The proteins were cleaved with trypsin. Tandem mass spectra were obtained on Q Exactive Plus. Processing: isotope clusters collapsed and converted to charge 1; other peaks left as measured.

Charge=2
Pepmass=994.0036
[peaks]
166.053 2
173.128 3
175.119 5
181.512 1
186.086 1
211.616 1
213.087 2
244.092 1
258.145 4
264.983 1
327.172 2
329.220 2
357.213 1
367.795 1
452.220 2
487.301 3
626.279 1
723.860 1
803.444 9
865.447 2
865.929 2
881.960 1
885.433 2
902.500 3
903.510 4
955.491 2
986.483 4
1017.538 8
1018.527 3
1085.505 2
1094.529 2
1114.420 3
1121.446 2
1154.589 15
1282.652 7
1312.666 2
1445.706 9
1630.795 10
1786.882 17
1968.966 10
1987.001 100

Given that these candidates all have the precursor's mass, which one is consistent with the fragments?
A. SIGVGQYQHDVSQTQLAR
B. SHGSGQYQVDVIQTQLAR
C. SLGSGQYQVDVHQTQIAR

A - SIGVGQYQHDVSQTQLAR.

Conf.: very high, 99%
Fragment annotation:
| m/z | ion |
|---|---|
| 173.128 | a2 |
| 175.119 | y1 |
| 258.145 | b3 |
| 329.220 | a4 |
| 357.213 | b4 |
| 487.301 | y4 |
| 803.444 | y7 |
| 865.447 | y15(2+) |
| 885.433 | y16-NH3(2+) |
| 902.500 | y8 |
| 903.510 | y8 isotope |
| 1017.538 | y9 |
| 1085.505 | b10 |
| 1154.589 | y10 |
| 1282.652 | y11 |
| 1445.706 | y12 |
| 1630.795 | y14 |
| 1786.882 | y16 |
| 1987.001 | p |